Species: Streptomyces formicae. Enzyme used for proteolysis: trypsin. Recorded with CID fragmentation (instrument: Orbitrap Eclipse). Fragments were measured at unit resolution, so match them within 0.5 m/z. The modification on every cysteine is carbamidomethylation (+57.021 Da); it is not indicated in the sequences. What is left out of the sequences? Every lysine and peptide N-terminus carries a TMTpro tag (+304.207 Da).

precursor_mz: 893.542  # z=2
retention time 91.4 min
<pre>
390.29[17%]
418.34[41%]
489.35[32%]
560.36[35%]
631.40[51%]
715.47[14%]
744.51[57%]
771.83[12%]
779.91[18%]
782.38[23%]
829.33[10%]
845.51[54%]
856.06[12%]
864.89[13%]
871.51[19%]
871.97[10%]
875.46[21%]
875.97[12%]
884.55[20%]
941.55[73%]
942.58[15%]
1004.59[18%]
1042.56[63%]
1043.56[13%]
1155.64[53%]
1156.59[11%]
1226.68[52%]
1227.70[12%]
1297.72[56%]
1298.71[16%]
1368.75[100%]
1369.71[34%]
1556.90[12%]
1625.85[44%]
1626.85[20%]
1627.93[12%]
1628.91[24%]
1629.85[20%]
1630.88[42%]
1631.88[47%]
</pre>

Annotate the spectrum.
390.29 (a1), 418.34 (b1), 489.35 (b2), 560.36 (b3), 631.40 (b4), 715.47 (y7), 744.51 (b5), 845.51 (b6), 884.55 (precursor-H2O++), 941.55 (y9), 1042.56 (y10), 1043.56 (y10 13C), 1155.64 (y11), 1156.59 (y11 13C), 1226.68 (y12), 1227.70 (y12 13C), 1297.72 (y13), 1298.71 (y13 13C), 1368.75 (y14), 1369.71 (y14 13C)

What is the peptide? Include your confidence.
LAAALTPEVTGVLAR
Match probability: 99%
Other contenders: none in contention

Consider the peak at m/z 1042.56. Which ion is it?
What appears at m/z 1042.56 is y10, namely the last 10 residues (TPEVTGVLAR), charge 1+.

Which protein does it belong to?
Alpha-1,4-glucan:maltose-1-phosphate maltosyltransferase (glgE, A0A291QGE6), residues 162 to 176.